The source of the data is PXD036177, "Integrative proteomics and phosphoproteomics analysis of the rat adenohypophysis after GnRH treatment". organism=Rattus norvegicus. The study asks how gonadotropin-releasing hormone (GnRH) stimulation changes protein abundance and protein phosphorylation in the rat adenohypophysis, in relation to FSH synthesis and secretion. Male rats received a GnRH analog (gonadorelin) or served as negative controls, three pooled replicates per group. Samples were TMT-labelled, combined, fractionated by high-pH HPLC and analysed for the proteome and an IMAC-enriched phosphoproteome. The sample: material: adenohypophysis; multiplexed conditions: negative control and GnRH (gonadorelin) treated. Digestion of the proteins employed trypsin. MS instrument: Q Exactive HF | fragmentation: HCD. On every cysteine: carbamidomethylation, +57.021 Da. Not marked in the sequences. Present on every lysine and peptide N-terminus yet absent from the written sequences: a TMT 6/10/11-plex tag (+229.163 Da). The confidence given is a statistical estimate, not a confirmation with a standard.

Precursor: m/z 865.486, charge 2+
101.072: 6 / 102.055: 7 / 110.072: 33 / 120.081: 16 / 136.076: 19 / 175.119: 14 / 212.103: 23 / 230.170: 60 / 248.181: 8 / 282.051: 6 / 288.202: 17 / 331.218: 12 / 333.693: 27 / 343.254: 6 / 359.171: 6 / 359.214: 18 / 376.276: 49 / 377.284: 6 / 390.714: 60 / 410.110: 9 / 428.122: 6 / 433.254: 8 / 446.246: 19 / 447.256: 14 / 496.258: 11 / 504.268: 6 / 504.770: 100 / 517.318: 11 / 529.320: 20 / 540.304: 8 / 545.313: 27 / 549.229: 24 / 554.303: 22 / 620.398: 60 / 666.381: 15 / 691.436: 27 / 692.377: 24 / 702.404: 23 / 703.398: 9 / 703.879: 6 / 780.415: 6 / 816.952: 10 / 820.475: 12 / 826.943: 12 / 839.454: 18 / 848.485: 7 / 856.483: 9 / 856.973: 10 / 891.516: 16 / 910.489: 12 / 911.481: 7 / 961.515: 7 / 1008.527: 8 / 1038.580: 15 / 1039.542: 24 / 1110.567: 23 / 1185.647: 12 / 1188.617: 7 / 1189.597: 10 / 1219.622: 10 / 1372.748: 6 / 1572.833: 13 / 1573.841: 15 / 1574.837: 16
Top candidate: ESVFFAEAPFK - 99%
Mods: only the fixed ones; Chemical formula: C78[13C]8H126N14[15N]2O21; Theoretical neutral mass: 1728.9493 Da; Bonds covered: 9 of 10; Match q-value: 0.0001; Protein: Ankycorbin (Rai14, Q5U312); Location: 303-313; Taxon: Rattus norvegicus; Measured neutral mass: 1728.957 Da; Residues the ladder does not order: P9-F10
Ions assigned: imm E at 102.055 | imm F at 120.081 | cleaved tag at 230.170 | a1+ at 331.218 | b1+ at 359.214 | y1+ at 376.276 | b2+ at 446.246 | a3+ at 517.318 | b3+ at 545.313 | y3+ at 620.398 | y4+ at 691.436 | b4+ at 692.377 | y5+ at 820.475 | b5+ at 839.454 | precursor-H2O++ at 856.483 | precursor-NH3++ at 856.973 | y6+ at 891.516 | b6+ at 910.489 | y7+ at 1038.580 | b7+ at 1039.542 | b8+ at 1110.567 | y8+ at 1185.647 | b9-H2O+ at 1189.597